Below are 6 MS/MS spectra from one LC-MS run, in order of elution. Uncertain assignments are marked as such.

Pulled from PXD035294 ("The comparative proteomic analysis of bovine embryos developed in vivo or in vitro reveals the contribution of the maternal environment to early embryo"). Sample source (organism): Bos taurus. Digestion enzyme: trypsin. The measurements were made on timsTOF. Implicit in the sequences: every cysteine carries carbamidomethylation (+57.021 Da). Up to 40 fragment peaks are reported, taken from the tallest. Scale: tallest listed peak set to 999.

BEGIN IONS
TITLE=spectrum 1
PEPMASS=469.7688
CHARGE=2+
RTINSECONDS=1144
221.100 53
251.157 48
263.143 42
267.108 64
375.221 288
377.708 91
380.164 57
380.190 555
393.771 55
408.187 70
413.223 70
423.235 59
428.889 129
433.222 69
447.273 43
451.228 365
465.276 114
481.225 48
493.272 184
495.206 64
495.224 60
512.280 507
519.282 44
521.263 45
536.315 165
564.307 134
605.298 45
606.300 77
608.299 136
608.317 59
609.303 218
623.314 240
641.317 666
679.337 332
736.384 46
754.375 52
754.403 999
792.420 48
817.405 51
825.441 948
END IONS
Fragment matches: 375.221: y_3, 512.280: y_4, 641.317: y_5, 754.403: y_6, 377.708: y_6(2+), 825.441: y_7, 413.223: y_7(2+), 564.307: b_5, 792.420: b_7, 623.314: y_5-H2O, 536.315: a_5, 267.108: internal-EH, 380.190: internal-IEH, 451.228: internal-AIEH, 493.272: internal-IEHL
Assignment: IAIEHLDK (99%)
Bond coverage: 6 of 7 | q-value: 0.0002 | Order not fixed by the main ion series: L6-D7

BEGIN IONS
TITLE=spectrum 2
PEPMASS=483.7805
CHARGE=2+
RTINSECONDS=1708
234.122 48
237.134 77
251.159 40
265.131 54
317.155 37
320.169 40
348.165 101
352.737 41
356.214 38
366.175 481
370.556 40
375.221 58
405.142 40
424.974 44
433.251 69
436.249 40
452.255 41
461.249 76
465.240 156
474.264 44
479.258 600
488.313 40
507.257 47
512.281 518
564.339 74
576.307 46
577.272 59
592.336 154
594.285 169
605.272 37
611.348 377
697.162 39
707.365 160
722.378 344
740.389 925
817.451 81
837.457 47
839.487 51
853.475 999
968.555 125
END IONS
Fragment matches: 375.221: y_3, 512.281: y_4, 611.348: y_5, 740.389: y_6, 853.475: y_7, 356.214: b_3, 592.336: b_5, 722.378: y_6-H2O, 237.134: internal-VH, 348.165: internal-EVH-H2O, 366.175: internal-EVH, 465.240: internal-VHID, 479.258: internal-LEVH
Assignment: ILEVHIDK (70%); else IIEVHVEK (15%)

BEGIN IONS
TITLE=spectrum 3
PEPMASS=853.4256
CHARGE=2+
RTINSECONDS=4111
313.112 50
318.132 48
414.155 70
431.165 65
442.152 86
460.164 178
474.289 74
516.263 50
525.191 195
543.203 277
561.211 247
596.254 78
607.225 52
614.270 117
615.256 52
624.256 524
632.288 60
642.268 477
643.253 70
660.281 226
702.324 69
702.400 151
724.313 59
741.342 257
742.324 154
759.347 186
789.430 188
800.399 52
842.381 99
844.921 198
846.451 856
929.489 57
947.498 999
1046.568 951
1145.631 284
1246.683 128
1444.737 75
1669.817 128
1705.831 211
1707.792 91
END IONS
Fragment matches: 474.289: y_4, 702.400: y_6, 789.430: y_7, 846.451: y_8, 947.498: y_9, 1046.568: y_10, 1145.631: y_11, 1246.683: y_12, 460.164: b_4, 561.211: b_5, 660.281: b_6, 759.347: b_7, 929.489: y_9-H2O, 1444.737: y_14-H2O, 313.112: b_3-H2O, 442.152: b_4-H2O, 543.203: b_5-H2O, 642.268: b_6-H2O, 643.253: b_6-NH3, 741.342: b_7-H2O, 742.324: b_7-NH3, 842.381: b_8-H2O, 632.288: a_6, 1705.831: p
Assignment: ENSETVVTGSLDDLVK (99%)
Bond coverage: 8 of 15 | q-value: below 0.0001 | Order not fixed by the main ion series: E1-E4, L11-D12, D13-K16

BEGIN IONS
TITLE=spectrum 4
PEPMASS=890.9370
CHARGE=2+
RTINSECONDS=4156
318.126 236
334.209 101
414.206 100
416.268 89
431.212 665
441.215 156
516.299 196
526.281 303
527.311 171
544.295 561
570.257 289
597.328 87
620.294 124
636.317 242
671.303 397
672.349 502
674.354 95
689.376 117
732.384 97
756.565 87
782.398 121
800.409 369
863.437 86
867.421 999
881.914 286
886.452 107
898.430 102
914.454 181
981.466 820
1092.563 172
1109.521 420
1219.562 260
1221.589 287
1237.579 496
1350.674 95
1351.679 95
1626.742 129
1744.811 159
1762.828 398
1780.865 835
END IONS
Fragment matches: 441.215: y_3, 570.257: y_4, 671.303: y_5, 867.421: y_7, 981.466: y_8, 1109.521: y_9, 1237.579: y_10, 1350.674: y_11, 732.384: y_12(2+), 318.126: b_3, 431.212: b_4, 544.295: b_5, 672.349: b_6, 800.409: b_7, 914.454: b_8, 1219.562: y_10-H2O, 526.281: b_5-H2O, 782.398: b_7-H2O, 1092.563: b_10-H2O, 516.299: a_5, 1780.865: p, 1351.679: y_11+i
Assignment: STELLQQNPVTEYMK (99%)
Bond coverage: 9 of 14 | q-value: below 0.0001 | Order not fixed by the main ion series: S1-E3, P9-V10, Y13-K15

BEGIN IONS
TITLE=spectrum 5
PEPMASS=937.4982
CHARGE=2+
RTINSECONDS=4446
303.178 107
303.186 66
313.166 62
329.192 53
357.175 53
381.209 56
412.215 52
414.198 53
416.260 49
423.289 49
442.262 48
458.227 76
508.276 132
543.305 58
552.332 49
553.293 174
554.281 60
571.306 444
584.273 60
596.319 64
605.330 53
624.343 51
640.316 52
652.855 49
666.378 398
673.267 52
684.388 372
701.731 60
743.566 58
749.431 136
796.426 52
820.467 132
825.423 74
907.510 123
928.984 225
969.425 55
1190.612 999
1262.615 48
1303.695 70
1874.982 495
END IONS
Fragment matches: 303.178: y_2, 416.260: y_3, 749.431: y_6, 820.467: y_7, 907.510: y_8, 1190.612: y_11, 1303.695: y_12, 571.306: b_5, 684.388: b_6, 553.293: b_5-H2O, 554.281: b_5-NH3, 666.378: b_6-H2O, 928.984: p-NH3(2+), 357.175: internal-LEN
Assignment: ILENTLPDASAYAVLQR (90%)
Bond coverage: 7 of 16 | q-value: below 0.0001 | Order not fixed by the main ion series: I1-T5, P7-A9, Y12-V14, Q16-R17

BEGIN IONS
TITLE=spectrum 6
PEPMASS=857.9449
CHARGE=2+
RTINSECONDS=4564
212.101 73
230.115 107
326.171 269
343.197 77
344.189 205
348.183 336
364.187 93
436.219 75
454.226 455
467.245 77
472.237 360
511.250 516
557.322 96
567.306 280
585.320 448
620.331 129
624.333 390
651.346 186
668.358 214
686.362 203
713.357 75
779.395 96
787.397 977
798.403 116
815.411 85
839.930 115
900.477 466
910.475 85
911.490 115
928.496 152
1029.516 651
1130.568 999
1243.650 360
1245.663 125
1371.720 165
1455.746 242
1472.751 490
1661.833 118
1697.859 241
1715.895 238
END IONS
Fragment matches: 348.183: y_3, 511.250: y_4, 624.333: y_5, 787.397: y_6, 900.477: y_7, 1029.516: y_8, 1130.568: y_9, 1243.650: y_10, 1371.720: y_11, 1472.751: y_12, 472.237: b_4, 585.320: b_5, 686.362: b_6, 815.411: b_7, 928.496: b_8, 1455.746: y_12-NH3, 326.171: b_3-H2O, 454.226: b_4-H2O, 567.306: b_5-H2O, 668.358: b_6-H2O, 910.475: b_8-H2O, 557.322: a_5, 343.197: internal-LTQ, 364.187: internal-LYS
Assignment: ELTQLTELYLYSNK (99%)
Bond coverage: 10 of 13 | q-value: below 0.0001 | Order not fixed by the main ion series: E1-L2, S12-K14